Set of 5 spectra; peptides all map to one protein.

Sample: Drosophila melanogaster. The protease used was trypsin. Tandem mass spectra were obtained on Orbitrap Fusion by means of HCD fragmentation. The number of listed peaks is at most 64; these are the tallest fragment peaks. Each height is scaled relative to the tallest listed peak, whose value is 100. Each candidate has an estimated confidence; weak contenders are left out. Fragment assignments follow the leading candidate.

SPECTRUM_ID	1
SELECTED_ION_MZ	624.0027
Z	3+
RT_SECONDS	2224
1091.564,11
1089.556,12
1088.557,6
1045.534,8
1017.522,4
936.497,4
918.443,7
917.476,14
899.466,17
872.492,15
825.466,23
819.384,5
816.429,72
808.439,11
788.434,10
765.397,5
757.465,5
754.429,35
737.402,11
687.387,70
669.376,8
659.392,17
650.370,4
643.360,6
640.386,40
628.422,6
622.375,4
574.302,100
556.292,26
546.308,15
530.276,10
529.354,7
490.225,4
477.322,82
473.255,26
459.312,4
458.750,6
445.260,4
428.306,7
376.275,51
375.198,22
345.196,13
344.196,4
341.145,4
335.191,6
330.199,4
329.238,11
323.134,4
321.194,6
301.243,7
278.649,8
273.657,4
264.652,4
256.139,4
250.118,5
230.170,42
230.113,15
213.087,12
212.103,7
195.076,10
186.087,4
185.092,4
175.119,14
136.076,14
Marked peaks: y1 (376.275), y2 (477.322), y3 (640.386), y4 (754.429), y5 (825.466), b1 (345.196), b2 (473.255), b3 (574.302), b4 (687.387), b5 (816.429), b6 (917.476), b7 (1045.534), y2-H2O (459.312), y3-H2O (622.375), y4-NH3 (737.402), y5-NH3 (808.439), y6-NH3 (936.497), b3-H2O (556.292), b4-H2O (669.376), b6-H2O (899.466), a2 (445.260), a3 (546.308), a4 (659.392), a5 (788.434), internal-AN (186.087), internal-QT-H2O (212.103), internal-QT (230.113), imm Y (136.076), intact tag (230.170)
ID: (tmt)-DQTIETQANYTK(tmt)
Confidence in the match: 0.99
Close rivals: none close

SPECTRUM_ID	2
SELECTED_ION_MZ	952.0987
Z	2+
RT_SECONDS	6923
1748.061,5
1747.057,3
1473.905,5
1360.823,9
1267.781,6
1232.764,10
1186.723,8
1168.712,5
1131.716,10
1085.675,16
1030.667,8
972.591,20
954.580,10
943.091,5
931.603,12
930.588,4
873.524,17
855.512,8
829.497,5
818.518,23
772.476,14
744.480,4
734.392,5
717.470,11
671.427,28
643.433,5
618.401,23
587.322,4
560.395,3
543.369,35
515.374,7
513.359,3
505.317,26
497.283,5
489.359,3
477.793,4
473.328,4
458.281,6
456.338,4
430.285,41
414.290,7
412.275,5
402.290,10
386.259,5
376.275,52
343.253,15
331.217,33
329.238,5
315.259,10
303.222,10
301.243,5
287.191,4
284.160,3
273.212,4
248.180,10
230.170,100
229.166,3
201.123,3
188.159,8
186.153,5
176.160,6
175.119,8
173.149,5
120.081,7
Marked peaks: y1 (376.275), y2 (505.317), y3 (618.401), y4 (717.470), y5 (818.518), y6 (931.603), y7 (1030.667), y8 (1131.716), y9 (1232.764), y10 (1360.823), y11 (1473.905), b1 (331.217), b2 (430.285), b3 (543.369), b4 (671.427), b5 (772.476), b6 (873.524), b7 (972.591), b8 (1085.675), b9 (1186.723), b2-H2O (412.275), b6-H2O (855.512), b7-H2O (954.580), b9-H2O (1168.712), b10-H2O (1267.781), a1 (303.222), a2 (402.290), a3 (515.374), a4 (643.433), a5 (744.480), p-H2O++ (943.091), internal-TV (201.123), intact tag (230.170)
ID: (tmt)-TVIQTTVITVIEK(tmt)
Confidence in the match: 0.99
Close rivals: none close

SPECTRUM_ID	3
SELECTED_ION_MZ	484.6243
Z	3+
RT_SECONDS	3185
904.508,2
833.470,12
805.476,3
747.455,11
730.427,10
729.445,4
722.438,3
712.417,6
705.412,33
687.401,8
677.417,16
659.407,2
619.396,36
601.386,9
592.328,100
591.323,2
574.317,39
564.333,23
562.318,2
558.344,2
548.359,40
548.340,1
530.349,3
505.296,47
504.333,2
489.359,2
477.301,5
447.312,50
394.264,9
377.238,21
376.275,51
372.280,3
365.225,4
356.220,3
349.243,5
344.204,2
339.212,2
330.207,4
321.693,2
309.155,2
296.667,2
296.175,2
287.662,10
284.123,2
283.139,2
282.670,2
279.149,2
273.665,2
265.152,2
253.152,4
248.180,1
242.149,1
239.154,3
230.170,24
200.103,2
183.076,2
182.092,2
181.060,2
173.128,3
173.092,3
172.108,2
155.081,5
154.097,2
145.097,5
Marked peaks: y1 (376.275), y2 (447.312), y3 (548.359), y4 (619.396), y5 (747.455), b1 (377.238), b2 (505.296), b3 (592.328), b4 (705.412), b5 (833.470), b6 (904.508), y3-H2O (530.349), y4-H2O (601.386), y5-H2O (729.445), y5-NH3 (730.427), y5-H2O++ (365.225), b3-H2O (574.317), b4-H2O (687.401), a1 (349.243), a2 (477.301), a3 (564.333), a4 (677.417), a5 (805.476), internal-AT-CO (145.097), internal-AT-H2O (155.081), internal-QA-CO (172.108), internal-AT (173.092), internal-QA (200.103), internal-IQ (242.149), intact tag (230.170)
ID: (tmt)-FQSIQATAK(tmt)
Confidence in the match: 0.99
Close rivals: none close

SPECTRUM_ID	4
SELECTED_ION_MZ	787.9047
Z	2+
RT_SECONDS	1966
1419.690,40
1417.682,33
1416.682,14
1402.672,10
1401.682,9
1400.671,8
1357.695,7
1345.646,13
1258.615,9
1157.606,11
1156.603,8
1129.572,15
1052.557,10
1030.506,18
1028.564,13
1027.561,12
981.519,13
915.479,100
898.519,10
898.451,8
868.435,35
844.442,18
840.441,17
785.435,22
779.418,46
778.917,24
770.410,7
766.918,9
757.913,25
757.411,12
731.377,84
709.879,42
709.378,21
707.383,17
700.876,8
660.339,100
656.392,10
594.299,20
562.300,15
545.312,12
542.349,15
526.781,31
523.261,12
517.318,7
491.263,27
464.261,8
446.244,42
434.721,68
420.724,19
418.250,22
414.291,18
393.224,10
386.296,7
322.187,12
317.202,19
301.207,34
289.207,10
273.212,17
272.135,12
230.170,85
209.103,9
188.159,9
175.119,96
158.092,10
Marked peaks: y1 (175.119), y4 (523.261), y5 (594.299), y6 (707.383), y7 (844.442), y8 (915.479), y9 (1030.506), y10 (1129.572), y11 (1258.615), b1 (317.202), b2 (446.244), b3 (545.312), b4 (660.339), b5 (731.377), b6 (868.435), b6++ (434.721), b7 (981.519), b7++ (491.263), b8 (1052.557), b8++ (526.781), b9++ (562.300), y1-NH3 (158.092), y2-NH3 (272.135), y8-NH3 (898.451), a1 (289.207), a2 (418.250), a3 (517.318), a6 (840.441), internal-AH (209.103), internal-AHL (322.187), internal-AHLA (393.224), intact tag (230.170)
ID: (tmt)-SEVDAHLAAYNR
Confidence in the match: 0.90
Close rivals: none close

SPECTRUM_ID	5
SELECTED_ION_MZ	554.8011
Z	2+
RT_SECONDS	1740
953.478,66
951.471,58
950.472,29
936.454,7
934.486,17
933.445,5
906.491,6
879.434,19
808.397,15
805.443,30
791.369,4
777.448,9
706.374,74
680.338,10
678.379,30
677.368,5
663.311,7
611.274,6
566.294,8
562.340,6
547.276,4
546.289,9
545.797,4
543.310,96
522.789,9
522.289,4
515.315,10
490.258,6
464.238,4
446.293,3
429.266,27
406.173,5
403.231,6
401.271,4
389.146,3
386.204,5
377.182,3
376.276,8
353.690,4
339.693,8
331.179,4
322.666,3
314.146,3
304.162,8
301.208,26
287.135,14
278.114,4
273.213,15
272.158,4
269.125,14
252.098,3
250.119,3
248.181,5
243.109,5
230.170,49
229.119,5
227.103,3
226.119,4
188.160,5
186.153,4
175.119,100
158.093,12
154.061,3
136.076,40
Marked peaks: y1 (175.119), y2 (304.162), y3 (403.231), y4 (566.294), y5 (680.338), y6 (808.397), b1 (301.208), b2 (429.266), b3 (543.310), b4 (706.374), b5 (805.443), b6 (934.486), y1-NH3 (158.093), y2-NH3 (287.135), y3-NH3 (386.204), y5-NH3 (663.311), y6-NH3 (791.369), a1 (273.213), a2 (401.271), a3 (515.315), a4 (678.379), a5 (777.448), a6 (906.491), p-H2O++ (545.797), p-NH3++ (546.289), internal-VE (229.119), internal-QN (243.109), internal-NY-CO (250.119), internal-NY (278.114), internal-NYV (377.182), internal-QNY (406.173), imm Y (136.076), intact tag (230.170)
ID: (tmt)-AQNYVER
Confidence in the match: 0.99
Close rivals: none close

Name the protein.
Muscle-specific protein 300 kDa (Msp300, M9MRD1).